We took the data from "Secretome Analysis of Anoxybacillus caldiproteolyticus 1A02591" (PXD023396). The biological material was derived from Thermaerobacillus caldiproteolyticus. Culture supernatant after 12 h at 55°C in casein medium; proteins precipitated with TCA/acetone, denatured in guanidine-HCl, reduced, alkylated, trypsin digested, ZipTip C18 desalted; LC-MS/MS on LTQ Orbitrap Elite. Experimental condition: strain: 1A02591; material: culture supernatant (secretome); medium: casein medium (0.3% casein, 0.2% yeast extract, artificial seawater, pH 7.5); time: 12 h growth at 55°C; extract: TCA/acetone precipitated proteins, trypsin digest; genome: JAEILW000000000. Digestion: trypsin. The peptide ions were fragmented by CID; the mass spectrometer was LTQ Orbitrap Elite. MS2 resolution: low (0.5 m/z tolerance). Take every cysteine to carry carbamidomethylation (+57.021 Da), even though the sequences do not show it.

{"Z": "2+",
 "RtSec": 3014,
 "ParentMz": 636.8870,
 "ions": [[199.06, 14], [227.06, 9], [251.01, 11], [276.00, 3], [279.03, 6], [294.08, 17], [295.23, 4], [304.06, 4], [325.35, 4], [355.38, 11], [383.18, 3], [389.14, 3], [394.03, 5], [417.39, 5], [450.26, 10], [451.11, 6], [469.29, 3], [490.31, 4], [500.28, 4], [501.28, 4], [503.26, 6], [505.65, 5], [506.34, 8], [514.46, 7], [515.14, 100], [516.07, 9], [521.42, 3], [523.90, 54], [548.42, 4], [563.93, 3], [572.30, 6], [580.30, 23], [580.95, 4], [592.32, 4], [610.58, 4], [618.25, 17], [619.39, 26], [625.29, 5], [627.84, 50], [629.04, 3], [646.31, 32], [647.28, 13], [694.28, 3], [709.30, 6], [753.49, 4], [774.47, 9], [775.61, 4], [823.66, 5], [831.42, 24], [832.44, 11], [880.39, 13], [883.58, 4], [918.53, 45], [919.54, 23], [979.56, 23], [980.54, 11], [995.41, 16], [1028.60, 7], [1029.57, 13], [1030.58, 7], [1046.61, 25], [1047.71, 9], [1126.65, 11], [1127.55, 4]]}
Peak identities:
199.06: a2
227.06: b2
294.08: y2
355.38: b3
450.26: y4
523.90: y10++
580.30: y11++
627.84: prec-H2O++
646.31: y6
647.28: y6 M+1
774.47: y7
775.61: y7 M+1
823.66: b8
831.42: y8
832.44: y8 M+1
880.39: b9
918.53: y9
919.54: y9 M+1
979.56: b10
980.54: b10 M+1
1028.60: y10-H2O
1029.57: y10-NH3
1030.58: y10-NH3 M+1
1046.61: y10
1047.71: y10 M+1
1126.65: b11
1127.55: b11 M+1
What it could be:
1. LIQSGKPVGVFK, 99%
Molecular formula: C60H101N15O15
Calculated monoisotopic mass: 1271.7602 Da
Precursor mass error: -0.6 ppm
Explained intensity: 60%
Cleavages seen: 10 of 11
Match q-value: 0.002
Neutral mass: 1271.759 Da
Cleavage: one end was not made by the enzyme
Stretches of unproven order: P7-V8